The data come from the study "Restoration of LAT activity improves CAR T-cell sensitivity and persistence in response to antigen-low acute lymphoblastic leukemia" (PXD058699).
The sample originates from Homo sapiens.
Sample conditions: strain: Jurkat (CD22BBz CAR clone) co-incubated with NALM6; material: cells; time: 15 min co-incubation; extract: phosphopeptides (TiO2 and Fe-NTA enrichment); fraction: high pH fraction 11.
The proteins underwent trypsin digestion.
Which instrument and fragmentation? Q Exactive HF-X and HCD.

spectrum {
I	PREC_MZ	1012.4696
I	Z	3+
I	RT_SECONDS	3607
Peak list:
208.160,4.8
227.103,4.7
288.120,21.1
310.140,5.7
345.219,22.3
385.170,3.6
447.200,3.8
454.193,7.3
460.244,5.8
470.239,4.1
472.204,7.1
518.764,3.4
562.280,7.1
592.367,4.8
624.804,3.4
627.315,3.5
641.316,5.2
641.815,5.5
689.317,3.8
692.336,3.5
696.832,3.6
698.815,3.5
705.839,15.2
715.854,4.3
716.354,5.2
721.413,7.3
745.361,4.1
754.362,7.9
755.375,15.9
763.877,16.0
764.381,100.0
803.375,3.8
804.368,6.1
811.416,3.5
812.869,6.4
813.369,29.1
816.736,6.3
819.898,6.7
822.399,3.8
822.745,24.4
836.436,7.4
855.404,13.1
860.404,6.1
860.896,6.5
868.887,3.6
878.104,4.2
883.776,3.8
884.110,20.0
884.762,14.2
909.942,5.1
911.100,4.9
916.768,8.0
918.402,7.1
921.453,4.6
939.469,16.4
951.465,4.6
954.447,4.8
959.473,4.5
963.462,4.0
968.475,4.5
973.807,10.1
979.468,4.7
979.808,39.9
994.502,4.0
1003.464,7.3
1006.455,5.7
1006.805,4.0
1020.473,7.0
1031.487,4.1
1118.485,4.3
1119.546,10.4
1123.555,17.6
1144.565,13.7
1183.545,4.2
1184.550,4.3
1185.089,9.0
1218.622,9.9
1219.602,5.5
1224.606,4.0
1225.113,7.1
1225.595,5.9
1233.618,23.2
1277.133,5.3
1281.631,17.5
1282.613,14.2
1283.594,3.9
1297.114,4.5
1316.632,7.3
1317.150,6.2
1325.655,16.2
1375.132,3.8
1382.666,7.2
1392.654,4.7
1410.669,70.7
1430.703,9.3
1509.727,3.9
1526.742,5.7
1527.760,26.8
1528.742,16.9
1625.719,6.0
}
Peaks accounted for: 208.16 y2 +GK[+4.0251], 345.22 y3 +H, 460.24 y4 +D, 592.37 y5 +K[+4.0251], 721.41 y6 +E, 836.44 y7 +D, 951.47 y8 +D, 1625.72 y14, 813.37 y14 2+, 1282.61 y22 2+, 916.77 y24 3+ +PS, 288.12 b3 +TGE, 385.17 b4 +P, 472.20 b5 +S, 803.38 b8 +PPH, 918.40 b9 +D, 1031.49 b10 +I, 1144.57 b11 +L, 1281.63 b12 +H, 641.32 b12 2+, 1410.67 b13 +E, 705.84 b13 2+, 754.36 b14 2+ +P, 860.40 b16 2+ +PD, 909.94 b17 2+ +V, 959.47 b18 2+ +V, 1020.47 y9-H3PO4, 1119.55 y10-H3PO4, 1218.62 y11-H3PO4, 1430.70 y13-H3PO4, 715.85 y13-H3PO4 2+, 1527.76 y14-H3PO4, 764.38 y14-H3PO4 2+, 804.37 y14-H2O 2+, 868.89 y15-H2O 2+, 1185.09 y21-H3PO4 2+, 1233.62 y22-H3PO4 2+, 1277.13 y23-H3PO4 2+, 1325.66 y24-H3PO4 2+, 454.19 b5-H2O, 1392.65 b13-H2O, 696.83 b13-H2O 2+, 745.36 b14-H2O 2+, 1297.11 b24-H3PO4 2+, 1382.67 a13, 979.81 parent-H3PO4 3+, 1006.46 parent-H2O 3+, 1006.81 parent-NH3 3+, 227.10 internal EP, 310.14 internal PPD, 447.20 internal PPHD, 641.82 b12 2+ iso1, 716.35 y13-H3PO4 2+ iso1
Proposed peptide: TGEPSPPHDILHEPPDVVS[+79.9663]DDEK[+4.0251]DHGK[+4.0251]
Chance of being right: 99%
Precursor mass error: +2.4 ppm
Matched intensity: 65%
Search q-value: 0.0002
Protein: RalA-binding protein 1 (RALBP1, Q15311)
Protein positions: 44-70
Organism: Homo sapiens
Precursor neutral mass: 3034.387 Da
Residues the ladder does not order: T1-E3, P6-H8, P15-D16, G26-K27